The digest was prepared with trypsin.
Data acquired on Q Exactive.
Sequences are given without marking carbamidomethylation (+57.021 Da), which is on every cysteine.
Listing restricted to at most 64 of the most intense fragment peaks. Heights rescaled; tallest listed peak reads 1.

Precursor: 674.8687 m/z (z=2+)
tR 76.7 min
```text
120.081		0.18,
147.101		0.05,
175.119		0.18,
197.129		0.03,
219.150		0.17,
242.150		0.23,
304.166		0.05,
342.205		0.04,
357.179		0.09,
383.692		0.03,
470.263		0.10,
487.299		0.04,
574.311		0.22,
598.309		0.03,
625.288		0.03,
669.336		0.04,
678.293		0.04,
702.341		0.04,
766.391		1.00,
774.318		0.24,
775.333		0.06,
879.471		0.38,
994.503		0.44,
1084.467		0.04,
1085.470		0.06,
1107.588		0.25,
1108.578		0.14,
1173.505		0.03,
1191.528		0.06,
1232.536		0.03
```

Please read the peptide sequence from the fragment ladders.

The neutral mass calculated from the precursor m/z 674.8687 and charge 2+ is 1347.723 Da.

y series, C-terminal end first, starting from the mass of water plus a proton (19.018):
y1 175.119: +156.101 = R
y2 304.166: +129.047 = E
y4 598.309: +294.143 = a gap consistent with F + F
y5 669.336: +71.027 = A
y6 766.391: +97.055 = P
y7 879.471: +113.080 = L/I
y8 994.503: +115.032 = D
y9 1107.588: +113.085 = L/I
From the end of the y ladder to the whole peptide (MH+): 241.14 = a mass that would fit L/I + Q

b ions read from the N-terminal end; the starting point is a proton (1.007):
b(n) 242.150: +241.143 = a mass that would fit L/I + Q
b(n) 470.263: +228.113 = a mass that would fit D + L/I, or E + V, or M + P

Putting the steps together: <241.143>LDLPA<294.143>ER. This is not a full sequence. Leu and Ile weigh the same, so both are written L.

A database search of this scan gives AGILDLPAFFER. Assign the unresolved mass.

241.143 Da is AGI, whose residues add up to 241.143.
294.143 Da is FF, whose residues add up to 294.137.
The peptide's calculated mass is 1347.719 Da.

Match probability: 99%
Peak identities:
120.081: imm. F
175.119: y1
242.150: b3
304.166: y2
342.205: int(ILD)
470.263: b5
598.309: y4
669.336: y5
766.391: y6
879.471: y7
994.503: y8
1107.588: y9